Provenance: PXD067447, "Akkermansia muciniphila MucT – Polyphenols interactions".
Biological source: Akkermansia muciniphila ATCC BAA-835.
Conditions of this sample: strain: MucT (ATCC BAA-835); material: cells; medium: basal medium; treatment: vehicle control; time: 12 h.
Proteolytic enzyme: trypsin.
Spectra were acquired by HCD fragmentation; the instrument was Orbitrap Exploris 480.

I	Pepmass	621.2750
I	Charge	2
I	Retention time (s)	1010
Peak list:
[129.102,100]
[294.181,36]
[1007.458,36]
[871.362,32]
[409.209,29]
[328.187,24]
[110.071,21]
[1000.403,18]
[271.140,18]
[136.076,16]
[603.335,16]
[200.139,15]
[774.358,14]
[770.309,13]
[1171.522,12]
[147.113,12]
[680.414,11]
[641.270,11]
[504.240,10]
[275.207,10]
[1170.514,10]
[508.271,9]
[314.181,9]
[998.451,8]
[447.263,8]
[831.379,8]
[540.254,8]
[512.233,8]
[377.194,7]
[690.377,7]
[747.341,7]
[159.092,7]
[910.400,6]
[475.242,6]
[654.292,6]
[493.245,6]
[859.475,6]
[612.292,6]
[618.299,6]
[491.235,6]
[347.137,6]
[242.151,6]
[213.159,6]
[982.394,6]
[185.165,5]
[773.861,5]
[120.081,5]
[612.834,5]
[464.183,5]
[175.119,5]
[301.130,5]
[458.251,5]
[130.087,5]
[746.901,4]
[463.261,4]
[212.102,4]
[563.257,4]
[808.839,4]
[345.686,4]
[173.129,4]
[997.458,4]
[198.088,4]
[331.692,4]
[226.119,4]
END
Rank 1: AGLETEEYC(pam)R [0.75]; or anything else [0.25]
Fragment ions: immonium Y (136.076); y1 (175.119); b3 (242.151); y3 (512.233); y4 (641.270); y5 (770.309); y6 (871.362); y7-H2O (982.394); y7 (1000.403); y9 (1170.514); y9 isotope (1171.522)